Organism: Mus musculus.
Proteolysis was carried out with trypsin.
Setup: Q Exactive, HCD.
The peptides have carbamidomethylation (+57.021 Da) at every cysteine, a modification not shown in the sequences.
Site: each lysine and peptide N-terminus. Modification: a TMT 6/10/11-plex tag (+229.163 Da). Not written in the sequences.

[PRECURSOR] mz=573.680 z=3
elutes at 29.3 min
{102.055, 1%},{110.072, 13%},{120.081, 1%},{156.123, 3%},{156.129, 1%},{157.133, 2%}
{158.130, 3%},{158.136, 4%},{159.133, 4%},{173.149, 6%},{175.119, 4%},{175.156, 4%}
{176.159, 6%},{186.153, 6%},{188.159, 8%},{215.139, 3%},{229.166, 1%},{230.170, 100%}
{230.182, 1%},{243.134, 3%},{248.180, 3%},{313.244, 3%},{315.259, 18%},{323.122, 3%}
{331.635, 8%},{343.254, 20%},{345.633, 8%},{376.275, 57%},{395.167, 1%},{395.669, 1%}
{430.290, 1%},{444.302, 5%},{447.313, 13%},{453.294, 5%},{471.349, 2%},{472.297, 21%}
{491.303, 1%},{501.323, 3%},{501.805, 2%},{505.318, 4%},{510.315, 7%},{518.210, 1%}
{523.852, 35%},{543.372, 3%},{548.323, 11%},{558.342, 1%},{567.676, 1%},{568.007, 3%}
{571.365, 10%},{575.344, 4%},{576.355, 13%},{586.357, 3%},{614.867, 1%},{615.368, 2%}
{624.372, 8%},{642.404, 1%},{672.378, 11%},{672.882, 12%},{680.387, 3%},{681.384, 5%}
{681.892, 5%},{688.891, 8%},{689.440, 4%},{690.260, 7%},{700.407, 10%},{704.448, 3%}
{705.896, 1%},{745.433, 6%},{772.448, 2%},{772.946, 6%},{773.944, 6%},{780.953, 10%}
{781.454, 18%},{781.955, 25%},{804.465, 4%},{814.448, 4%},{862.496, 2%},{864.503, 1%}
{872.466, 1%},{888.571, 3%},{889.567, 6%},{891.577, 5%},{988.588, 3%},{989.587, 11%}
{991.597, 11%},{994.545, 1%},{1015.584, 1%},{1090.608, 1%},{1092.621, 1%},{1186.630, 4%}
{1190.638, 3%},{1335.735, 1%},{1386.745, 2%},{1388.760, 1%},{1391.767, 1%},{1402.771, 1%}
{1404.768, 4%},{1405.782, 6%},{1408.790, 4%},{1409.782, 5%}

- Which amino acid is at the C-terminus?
  Lysine, symbol K.

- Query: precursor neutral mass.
  1718.018 Da, which is the difference m/z − 1.00728 multiplied by 3.

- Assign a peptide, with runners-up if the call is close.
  {"LEVENKGDK": "99%"}

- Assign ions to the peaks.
  102.055 → immonium E
230.170 → intact tag
315.259 → a1
343.254 → b1
376.275 → y1
444.302 → a2
453.294 → y4 2+
472.297 → b2
491.303 → y2
501.805 → y5-NH3 2+
510.315 → y5 2+
543.372 → a3
548.323 → y3
567.676 → precursor-H2O 3+
568.007 → precursor-NH3 3+
571.365 → b3
586.357 → b6 2+
614.867 → b7 2+
615.368 → y7-H2O 2+
624.372 → y7 2+
672.378 → b8 2+
672.882 → b8 2+ M+1
688.891 → y8 2+
700.407 → b4
814.448 → b5

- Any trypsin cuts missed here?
  1 missed: after K6.

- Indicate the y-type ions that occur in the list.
  y1, y2, y3, y4, y5, y7 and y8.

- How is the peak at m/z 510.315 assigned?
  Ion y5 2+ is the peak at m/z 510.315: the last 5 residues (NKGDK), charge 2+.